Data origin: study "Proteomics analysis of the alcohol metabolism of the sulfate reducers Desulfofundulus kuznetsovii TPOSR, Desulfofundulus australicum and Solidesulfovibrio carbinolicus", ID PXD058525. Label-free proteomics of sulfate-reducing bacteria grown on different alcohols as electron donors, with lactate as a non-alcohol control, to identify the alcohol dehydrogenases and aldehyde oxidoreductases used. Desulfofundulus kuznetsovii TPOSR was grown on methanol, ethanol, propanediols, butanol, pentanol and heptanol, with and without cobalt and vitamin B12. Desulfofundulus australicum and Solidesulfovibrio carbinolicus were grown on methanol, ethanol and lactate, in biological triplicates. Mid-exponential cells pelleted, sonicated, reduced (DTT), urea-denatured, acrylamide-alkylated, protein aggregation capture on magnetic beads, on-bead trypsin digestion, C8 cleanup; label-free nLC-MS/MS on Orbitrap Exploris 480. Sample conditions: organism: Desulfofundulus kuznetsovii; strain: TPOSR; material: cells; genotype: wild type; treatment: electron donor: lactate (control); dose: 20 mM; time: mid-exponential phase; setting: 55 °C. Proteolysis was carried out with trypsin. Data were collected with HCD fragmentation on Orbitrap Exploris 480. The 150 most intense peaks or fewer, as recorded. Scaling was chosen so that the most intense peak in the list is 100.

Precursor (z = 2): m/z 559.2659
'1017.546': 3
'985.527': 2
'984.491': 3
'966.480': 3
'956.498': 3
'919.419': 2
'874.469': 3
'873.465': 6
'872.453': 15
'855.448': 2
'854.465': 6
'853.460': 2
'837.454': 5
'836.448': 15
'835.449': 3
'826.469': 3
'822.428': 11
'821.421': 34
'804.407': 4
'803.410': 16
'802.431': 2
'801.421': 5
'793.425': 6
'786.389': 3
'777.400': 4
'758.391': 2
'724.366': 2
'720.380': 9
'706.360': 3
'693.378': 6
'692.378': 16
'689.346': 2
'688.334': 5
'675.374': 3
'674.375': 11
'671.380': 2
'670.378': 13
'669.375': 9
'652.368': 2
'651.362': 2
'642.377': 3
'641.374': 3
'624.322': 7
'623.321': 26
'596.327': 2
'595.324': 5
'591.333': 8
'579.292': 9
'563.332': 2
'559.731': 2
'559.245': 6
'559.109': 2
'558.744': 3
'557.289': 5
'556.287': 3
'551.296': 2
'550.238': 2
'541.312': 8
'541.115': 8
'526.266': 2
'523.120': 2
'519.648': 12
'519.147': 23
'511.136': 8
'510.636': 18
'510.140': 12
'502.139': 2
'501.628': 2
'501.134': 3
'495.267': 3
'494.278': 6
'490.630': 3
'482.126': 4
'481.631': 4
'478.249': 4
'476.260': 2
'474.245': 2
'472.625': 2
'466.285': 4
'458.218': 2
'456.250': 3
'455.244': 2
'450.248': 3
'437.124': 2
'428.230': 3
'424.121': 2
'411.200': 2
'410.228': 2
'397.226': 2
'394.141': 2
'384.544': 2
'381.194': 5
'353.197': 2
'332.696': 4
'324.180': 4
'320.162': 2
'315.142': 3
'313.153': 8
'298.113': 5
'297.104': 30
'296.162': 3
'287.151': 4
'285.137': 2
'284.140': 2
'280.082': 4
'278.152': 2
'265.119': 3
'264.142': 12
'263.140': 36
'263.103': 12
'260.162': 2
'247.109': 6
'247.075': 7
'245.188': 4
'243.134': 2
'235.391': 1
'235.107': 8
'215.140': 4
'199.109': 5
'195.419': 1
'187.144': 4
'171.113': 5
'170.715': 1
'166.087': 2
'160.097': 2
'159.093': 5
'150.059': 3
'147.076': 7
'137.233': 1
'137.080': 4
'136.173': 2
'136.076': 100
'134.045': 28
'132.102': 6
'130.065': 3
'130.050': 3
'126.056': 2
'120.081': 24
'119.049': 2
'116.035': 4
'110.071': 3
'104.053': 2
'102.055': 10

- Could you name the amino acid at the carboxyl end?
  Residue: aspartate (D).

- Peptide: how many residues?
  Number of residues: 9.

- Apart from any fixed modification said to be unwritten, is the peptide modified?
  No modifications to list.

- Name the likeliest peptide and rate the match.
  1. TPPPWLEYD | 98%

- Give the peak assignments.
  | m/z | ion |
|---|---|
| 136.076 | Imm-Y |
| 821.421 | b7 |
| 297.104 | y2 |
| 134.045 | y1 |
| 623.321 | int. PPWLE |
| 803.410 | b7-H2O |
| 692.378 | b6 |
| 822.428 | b7 iso1 |
| 674.375 | b6-H2O |
| 102.055 | Imm-E |
| 579.292 | b5 |
| 591.333 | int. PPPWL |
| 624.322 | int. PPWLE iso1 |
| 494.278 | int. PPWL |
| 793.425 | a7 |
| 693.378 | b6 iso1 |
| 171.113 | a2 |
| 159.093 | Imm-W |
| 199.109 | b2 |
| 381.194 | int. PPW |
| 478.249 | int. PPPW |
| 116.035 | y1-H2O |
| 137.080 | Imm-Y iso1 |
| 804.407 | b7-H2O iso1 |
| 786.389 | int. PPWLEY |
| 296.162 | b3 |
| 984.491 | b8 |
| 675.374 | b6-H2O iso1 |
| 966.480 | b8-H2O |
| 526.266 | int. PWLE |
| 551.296 | a5 |
| 397.226 | int. PWL |
| 919.419 | y7 |
| 278.152 | b3-H2O |

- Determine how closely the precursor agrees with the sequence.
  The error is +4.0 ppm relative to the theoretical m/z of 559.2637.